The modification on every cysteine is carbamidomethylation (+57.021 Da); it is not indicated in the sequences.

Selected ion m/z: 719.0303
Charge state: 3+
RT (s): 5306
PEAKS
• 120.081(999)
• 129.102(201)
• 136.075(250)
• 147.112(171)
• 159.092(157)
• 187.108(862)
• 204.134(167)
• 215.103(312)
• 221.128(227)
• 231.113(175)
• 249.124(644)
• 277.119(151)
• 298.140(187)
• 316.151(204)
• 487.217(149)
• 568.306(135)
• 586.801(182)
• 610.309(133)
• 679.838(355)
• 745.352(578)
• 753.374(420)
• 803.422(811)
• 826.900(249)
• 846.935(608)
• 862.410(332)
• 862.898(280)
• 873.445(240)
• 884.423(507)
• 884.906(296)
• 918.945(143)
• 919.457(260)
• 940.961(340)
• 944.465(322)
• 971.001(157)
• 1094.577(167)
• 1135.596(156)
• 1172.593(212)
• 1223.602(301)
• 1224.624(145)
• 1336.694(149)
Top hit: DVTFSPATIEEELIKFCR
How sure: 0.90
PTMs: only the fixed ones
Calculated mass: 2154.0667 Da
Source protein: Mesencephalic astrocyte-derived neurotrophic factor (Manf, Q9CXI5)
Protein positions: 45-62
Neutral mass: 2154.069 Da
Ions assigned: 610.309 is y4; 1094.577 is y8; 1223.602 is y9; 1336.694 is y10; 803.422 is y13++; 846.935 is y14++; 971.001 is y16++; 215.103 is b2; 316.151 is b3; 298.140 is b3-H2O; 187.108 is a2; 120.081 is imm(F)

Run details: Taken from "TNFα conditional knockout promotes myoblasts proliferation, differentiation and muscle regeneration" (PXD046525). The biological source of the sample is Mus musculus. Sample conditions: material: primary myoblasts; genotype: floxed control (Tnf flox); time: 2 days differentiation; extract: nuclear protein fraction. Cleaved with trypsin. Fragmentation by HCD; spectra measured on Orbitrap Exploris 480.